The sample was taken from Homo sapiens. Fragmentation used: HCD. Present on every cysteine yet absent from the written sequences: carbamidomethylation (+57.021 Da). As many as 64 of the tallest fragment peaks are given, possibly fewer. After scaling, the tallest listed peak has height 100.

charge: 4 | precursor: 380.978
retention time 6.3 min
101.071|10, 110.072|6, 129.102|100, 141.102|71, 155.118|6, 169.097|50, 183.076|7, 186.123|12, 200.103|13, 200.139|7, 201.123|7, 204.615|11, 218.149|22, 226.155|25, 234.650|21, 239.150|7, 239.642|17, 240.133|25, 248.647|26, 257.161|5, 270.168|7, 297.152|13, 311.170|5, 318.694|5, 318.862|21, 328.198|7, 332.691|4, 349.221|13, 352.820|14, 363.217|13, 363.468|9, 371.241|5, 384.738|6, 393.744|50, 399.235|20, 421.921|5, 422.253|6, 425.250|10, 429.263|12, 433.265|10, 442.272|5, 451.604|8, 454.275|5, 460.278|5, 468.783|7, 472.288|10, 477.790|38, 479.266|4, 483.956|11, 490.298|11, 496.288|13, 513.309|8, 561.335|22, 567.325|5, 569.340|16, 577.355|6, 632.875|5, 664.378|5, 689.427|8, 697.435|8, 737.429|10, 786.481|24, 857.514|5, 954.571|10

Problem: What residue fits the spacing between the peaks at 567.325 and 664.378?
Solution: The distance between the peaks is 97.053, which fits the residue mass of proline (P), 97.053.

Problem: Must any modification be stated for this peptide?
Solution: No, none.

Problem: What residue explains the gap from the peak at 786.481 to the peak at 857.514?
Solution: The difference is 71.033, which corresponds to alanine (A), residue mass 71.037.

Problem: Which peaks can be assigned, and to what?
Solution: 101.07 [immonium Q], 141.10 [a2], 169.10 [b2], 186.12 [int. GK], 200.10 [int. AQ], 200.14 [y2-H2O], 201.12 [y2-NH3], 218.15 [y2], 226.16 [int. PK], 239.64 [b5-H2O++], 240.13 [b3], 248.65 [b5++], 257.16 [int. QK], 318.86 [y10+++], 328.20 [int. AQK], 332.69 [b7++], 363.22 [y15++++], 363.47 [y15++++ M+1], 384.74 [y8-H2O++], 393.74 [y8++], 399.24 [int. AQKA], 425.25 [int. PAQK], 429.26 [y9++], 451.60 [y14+++], 468.78 [y10-H2O++], 472.29 [y5-H2O], 477.79 [y10++], 483.96 [y15+++], 490.30 [y5], 496.29 [b5], 513.31 [y11++], 561.34 [y6], 567.33 [b6], 569.34 [int. PKASGK], 577.36 [y12++], 632.88 [y13-NH3++], 664.38 [b7], 689.43 [y7], 786.48 [y8], 857.51 [y9], 954.57 [y10]

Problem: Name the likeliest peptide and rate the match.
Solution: APAQKAPAPKASGKKA
Probability correct: 99%